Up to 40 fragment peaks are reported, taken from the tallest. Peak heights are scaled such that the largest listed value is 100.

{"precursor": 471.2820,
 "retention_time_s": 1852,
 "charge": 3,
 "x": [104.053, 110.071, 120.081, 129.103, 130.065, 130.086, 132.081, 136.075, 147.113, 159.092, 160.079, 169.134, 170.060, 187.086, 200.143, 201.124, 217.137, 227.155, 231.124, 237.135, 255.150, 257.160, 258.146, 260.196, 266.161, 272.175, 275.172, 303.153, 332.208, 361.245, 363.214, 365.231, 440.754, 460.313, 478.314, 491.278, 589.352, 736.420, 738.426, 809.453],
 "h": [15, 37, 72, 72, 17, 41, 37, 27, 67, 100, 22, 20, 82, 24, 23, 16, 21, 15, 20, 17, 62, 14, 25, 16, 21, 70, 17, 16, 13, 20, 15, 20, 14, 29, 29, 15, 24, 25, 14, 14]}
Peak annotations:
147.113  y1
260.196  y2
361.245  y3
460.313  y4
589.352  y5
736.420  y6
266.161  b2
365.231  b3
478.314  b4
129.103  y1-H2O
130.086  y1-NH3
110.071  imm. H
120.081  imm. F
Sequence: KHVLPTFEVTLK, 99%
Molecular formula: C67H110N16O17
Theoretical neutral mass: 1410.8235 Da
Bond coverage: 9 of 11

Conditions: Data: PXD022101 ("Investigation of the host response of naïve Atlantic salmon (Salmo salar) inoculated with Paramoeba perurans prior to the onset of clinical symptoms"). Taxon: Salmo salar. Recorded for this sample: material: blood serum. Proteins were proteolysed with trypsin. The fragmentation method was HCD, and the measurements were made on Q Exactive.